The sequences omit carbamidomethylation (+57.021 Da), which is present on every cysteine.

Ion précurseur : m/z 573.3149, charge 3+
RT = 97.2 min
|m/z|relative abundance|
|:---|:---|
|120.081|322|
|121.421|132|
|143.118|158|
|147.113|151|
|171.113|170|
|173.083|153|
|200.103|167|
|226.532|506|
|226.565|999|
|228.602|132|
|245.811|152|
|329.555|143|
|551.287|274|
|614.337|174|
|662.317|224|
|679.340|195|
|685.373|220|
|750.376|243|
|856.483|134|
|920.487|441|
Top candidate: IGIAAQMLGLAQGAFEK (high)
Modified residues: none
Elemental formula: C77H128N20O22S
Monoisotopic mass: 1716.9233 Da
Error: -0.2 ppm
Cleavages seen: 7 of 16
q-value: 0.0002
Protein: Short/branched chain specific acyl-CoA dehydrogenase, mitochondrial (FOMPIDRAFT_1131568, S8F286)
Protein positions: 279-295
Order not shown by the fragments: I1-G2, I3-M7, G9-L10, G13-E16
Marked peaks: {"y1+ +K": 147.11, "y5+": 551.29, "y6+ +Q": 679.34, "y7+ +A": 750.38, "y9+ +GL": 920.49, "b2+ +IG": 171.11, "b7+": 685.37, "y6-NH3+": 662.32, "a2+": 143.12, "int(AQ)": 200.10, "F immonium": 120.08}

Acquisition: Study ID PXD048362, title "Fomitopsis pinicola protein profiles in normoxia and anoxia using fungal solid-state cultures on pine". In terms of species, the sample is from Fomitopsis pinicola. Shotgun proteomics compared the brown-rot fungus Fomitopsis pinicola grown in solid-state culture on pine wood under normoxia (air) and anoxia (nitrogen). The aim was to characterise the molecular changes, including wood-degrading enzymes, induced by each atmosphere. Enzyme used for proteolysis: trypsin. For these measurements the instrument was Orbitrap Exploris 480.